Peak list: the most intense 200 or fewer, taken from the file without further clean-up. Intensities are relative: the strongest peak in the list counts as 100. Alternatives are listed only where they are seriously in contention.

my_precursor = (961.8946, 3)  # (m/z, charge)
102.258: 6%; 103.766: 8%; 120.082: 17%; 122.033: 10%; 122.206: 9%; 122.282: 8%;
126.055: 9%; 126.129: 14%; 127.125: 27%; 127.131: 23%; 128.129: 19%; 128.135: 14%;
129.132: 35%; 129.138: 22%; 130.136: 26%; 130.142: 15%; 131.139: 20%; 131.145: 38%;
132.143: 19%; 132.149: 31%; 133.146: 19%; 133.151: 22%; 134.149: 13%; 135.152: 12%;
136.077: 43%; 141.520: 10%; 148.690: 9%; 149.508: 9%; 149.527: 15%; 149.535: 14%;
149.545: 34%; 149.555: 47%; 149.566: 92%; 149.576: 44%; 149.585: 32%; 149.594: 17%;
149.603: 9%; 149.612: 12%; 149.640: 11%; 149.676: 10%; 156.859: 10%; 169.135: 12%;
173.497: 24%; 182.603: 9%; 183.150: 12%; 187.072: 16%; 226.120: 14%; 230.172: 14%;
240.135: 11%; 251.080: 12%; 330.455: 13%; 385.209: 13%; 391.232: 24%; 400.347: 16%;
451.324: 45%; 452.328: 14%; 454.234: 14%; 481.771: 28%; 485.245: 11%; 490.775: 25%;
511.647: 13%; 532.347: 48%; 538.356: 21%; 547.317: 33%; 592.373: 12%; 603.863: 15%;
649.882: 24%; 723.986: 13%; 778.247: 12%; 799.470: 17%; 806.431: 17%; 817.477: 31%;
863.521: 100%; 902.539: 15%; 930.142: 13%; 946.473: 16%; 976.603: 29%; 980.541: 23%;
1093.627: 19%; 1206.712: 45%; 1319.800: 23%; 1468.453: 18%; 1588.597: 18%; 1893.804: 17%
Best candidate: [TMTpro]-AGVPTSYLLIPAASYVLPEVSK[TMTpro]
Estimated confidence: strong, 90%
Modified residues: a TMTpro tag on the N-terminus and a TMTpro tag on K22; Elemental formula: C123[13C]14H221N25[15N]4O37; Theoretical neutral mass: 2882.6654 Da; Mass error: -1.2 ppm; Protein: Translation initiation factor eIF2B subunit delta (Eif2b4, Q61749); Location: 380-401; Protein's organism: Mus musculus; Order not fixed by the main ion series: A1-V3, P4-S6, P11-V16, P18-V20
Assignments: 863.521 y5, 532.347 b3, 1206.712 b9, 451.324 y1, 136.077 imm Y, 131.145 tag reporter, 129.132 tag reporter, 817.477 b6, 132.149 tag reporter, 976.603 y6, 127.125 tag reporter, 130.136 tag reporter, 1319.800 b10, 980.541 b7, 127.131 tag reporter, 133.151 tag reporter, 129.138 tag reporter, 538.356 y2, 131.139 tag reporter, 128.129 tag reporter, 1093.627 b8, 132.143 tag reporter, 133.146 tag reporter, 799.470 b6-18, 130.142 tag reporter, 126.129 tag reporter, 452.328 y1 iso1, 128.135 tag reporter, 385.209 VPTS internal, 134.149 tag reporter, 135.152 tag reporter, 240.135 PAA internal

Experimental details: This one is from Mus musculus. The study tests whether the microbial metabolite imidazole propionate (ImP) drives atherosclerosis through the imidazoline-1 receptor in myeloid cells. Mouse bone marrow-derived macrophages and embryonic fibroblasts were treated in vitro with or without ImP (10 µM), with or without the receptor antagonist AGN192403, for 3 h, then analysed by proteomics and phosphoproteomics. Digestion was done with trypsin. Recorded with HCD fragmentation (instrument: Orbitrap Fusion).